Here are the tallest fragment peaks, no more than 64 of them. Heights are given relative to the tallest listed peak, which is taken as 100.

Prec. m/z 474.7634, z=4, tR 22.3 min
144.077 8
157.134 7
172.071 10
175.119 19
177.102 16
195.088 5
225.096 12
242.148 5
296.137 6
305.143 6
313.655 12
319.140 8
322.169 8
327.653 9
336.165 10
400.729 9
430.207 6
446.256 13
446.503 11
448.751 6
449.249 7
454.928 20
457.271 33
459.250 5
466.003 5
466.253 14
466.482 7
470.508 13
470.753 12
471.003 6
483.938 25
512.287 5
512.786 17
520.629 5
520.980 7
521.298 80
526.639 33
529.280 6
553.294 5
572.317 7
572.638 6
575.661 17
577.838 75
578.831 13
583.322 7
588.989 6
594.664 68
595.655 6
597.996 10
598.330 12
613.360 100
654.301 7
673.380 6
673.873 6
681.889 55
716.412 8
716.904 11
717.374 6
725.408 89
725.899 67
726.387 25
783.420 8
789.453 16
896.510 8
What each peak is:
m/z 175.119: y1+ +R
m/z 400.729: y6++
m/z 457.271: y7++ +L
m/z 521.298: y8++ +Q
m/z 577.838: y9++ +L
m/z 613.360: y10++ +A
m/z 681.889: y11++ +H
m/z 454.928: y11+++
m/z 725.408: y12++ +S
m/z 483.938: y12+++
m/z 789.453: y13++ +K
m/z 526.639: y13+++
m/z 575.661: y14+++ +F
m/z 594.664: y15+++ +G
m/z 172.071: b2+ +NG
m/z 319.140: b3+ +F
m/z 336.165: b6++ +KSH
m/z 783.420: y6-NH3+
m/z 896.510: y7-NH3+
m/z 448.751: y7-NH3++
m/z 512.786: y8-NH3++
m/z 673.380: y11-NH3++
m/z 430.207: b4-NH3+
m/z 654.301: b6-NH3+
m/z 327.653: b6-NH3++
m/z 144.077: a2+
m/z 470.508: precursor-NH3++++
m/z 225.096: int SH
m/z 242.148: int LQ
m/z 296.137: int SHA
m/z 449.249: y7-NH3++ M+1
Rank 1: NGFKSHALQLNNRQIR
Match probability: 0.99
Molecular formula: C81H134N30O23
Monoisotopic mass: 1895.0238 Da
Error: +0.4 ppm
Matched intensity: 70%
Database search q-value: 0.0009
Neutral mass: 1895.024 Da

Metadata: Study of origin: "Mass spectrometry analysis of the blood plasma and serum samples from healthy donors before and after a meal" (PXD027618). Organism: Homo sapiens. The sample: material: blood serum; clinical group: healthy; extract: endogenous peptides (below 10 kDa ultrafiltrate, C18 desalted). Take into account that no protease digestion was applied to these peptides. Which instrument? Q Exactive HF.